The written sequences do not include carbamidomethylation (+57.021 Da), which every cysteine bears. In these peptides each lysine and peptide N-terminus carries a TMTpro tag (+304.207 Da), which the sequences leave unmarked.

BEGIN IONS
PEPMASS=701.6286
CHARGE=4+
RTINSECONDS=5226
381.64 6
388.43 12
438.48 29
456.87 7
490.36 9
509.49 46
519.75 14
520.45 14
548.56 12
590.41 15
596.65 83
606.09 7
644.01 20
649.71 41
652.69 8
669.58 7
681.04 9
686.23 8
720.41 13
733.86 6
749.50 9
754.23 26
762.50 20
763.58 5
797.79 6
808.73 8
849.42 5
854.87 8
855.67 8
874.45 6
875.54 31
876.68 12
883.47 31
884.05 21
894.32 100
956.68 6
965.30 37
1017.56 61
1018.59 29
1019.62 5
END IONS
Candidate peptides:
- LCALLYGDSGKPAEGGGSVTSR (99%)
Modifications: only the fixed ones
Chemical formula: C108[13C]14H201N29[15N]4O39S
Calculated monoisotopic mass: 2802.4831 Da
Explained intensity: 62%
Taxon: Mus musculus
Order not fixed by the main ion series: L1-L4, G10-K11, P12-A13, G15-R22
Annotated peaks: 438.48 (b(5)++); 509.49 (y(11)++); 548.56 (b(7)++); 644.01 (y(17)+++); 720.41 (y(8)); 754.23 (y(13)++); 762.50 (b(4)); 763.58 (b(4) iso1); 797.79 (y(14)++); 849.42 (y(9)); 854.87 (y(15)++); 874.45 (y(16)-H2O++); 875.54 (b(5)); 876.68 (b(5) iso1); 883.47 (y(16)++); 894.32 (b(11)++); 965.30 (y(17)++); 1017.56 (y(11)); 1018.59 (y(11) iso1)

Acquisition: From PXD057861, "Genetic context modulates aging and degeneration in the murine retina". Sample from Mus musculus. Sample conditions: material: retina; mixed conditions: nine mouse strains at 4, 12 and 18 months, both sexes, plus pooled carrier channel. Digestion protease: trypsin. MS instrument: Orbitrap Eclipse | fragmentation: CID. Expect fragment mass errors of up to 0.5 m/z.